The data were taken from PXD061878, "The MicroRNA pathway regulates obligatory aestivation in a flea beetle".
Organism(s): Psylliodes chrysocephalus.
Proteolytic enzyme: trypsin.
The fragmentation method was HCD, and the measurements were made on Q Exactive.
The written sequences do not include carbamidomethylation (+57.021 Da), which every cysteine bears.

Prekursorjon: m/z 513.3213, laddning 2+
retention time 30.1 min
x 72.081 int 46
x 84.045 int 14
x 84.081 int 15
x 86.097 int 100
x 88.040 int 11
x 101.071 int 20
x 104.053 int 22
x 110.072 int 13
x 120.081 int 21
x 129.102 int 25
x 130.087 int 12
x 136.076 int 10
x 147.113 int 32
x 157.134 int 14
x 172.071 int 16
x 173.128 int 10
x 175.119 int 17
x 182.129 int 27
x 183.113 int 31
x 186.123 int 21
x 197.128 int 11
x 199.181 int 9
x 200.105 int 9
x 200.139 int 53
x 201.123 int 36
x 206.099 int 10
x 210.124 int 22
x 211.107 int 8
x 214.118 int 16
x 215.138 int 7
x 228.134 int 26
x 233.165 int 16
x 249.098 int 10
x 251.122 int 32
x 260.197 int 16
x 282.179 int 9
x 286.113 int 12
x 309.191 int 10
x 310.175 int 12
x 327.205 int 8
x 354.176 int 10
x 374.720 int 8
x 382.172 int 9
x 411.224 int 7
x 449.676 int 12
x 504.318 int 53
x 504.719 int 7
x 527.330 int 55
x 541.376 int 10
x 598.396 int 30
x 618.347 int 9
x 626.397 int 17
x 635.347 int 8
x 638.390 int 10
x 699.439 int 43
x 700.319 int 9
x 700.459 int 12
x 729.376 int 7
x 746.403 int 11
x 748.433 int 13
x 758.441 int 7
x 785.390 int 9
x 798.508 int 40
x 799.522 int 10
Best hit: QVVTGPALIK (prob. 99%)
Mods: none | Chemical formula: C47H84N12O13 | Theoretical neutral mass: 1024.6281 Da | Mass error: -0.0 ppm | Share of listed intensity explained: 58% | Species: Psylliodes chrysocephalus | Neutral mass: 1024.628 Da | Stretches of unproven order: Q1-V2, P6-L8
Assigned peaks: 72.081 immonium V | 84.045 immonium Q-NH3 | 84.081 immonium K-NH3 | 86.097 immonium L/I | 101.071 a1+ | 129.102 y1-H2O+ | 130.087 y1-NH3+ | 147.113 y1+ | 173.128 int. VT-CO | 183.113 int. VT-H2O | 200.139 a2+ | 201.123 int. VT | 210.124 b2-H2O+ | 211.107 b2-NH3+ | 228.134 b2+ | 260.197 y2+ | 282.179 int. PAL | 309.191 b3-H2O+ | 310.175 b3-NH3+ | 327.205 b3+ | 411.224 b4-NH3+ | 504.318 parent-H2O++ | 541.376 y5+ | 598.396 y6+ | 635.347 b7-H2O+ | 699.439 y7+ | 748.433 b8-H2O+ | 798.508 y8+